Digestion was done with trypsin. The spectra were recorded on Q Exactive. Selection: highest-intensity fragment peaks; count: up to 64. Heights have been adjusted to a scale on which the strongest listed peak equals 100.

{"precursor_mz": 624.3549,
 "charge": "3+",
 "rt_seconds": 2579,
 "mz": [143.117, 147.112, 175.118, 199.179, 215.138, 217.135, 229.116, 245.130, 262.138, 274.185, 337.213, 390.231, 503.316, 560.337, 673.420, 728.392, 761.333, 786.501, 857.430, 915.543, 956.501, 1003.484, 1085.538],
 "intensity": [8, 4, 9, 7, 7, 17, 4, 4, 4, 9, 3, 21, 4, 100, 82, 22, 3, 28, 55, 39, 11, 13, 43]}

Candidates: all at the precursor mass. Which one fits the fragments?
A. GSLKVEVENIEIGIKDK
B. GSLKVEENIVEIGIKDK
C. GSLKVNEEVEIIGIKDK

C (GSLKVNEEVEIIGIKDK). Matched fragment ions of the b and y series: 9 for A, 8 for B and 13 for C.

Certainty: confident
Explained peaks:
147.112 y1
262.138 y2
390.231 y3
503.316 y4
560.337 y5
673.420 y6
337.213 y6(2+)
786.501 y7
915.543 y8
728.392 b7
857.430 b8
956.501 b9
1085.538 b10
229.116 int. EV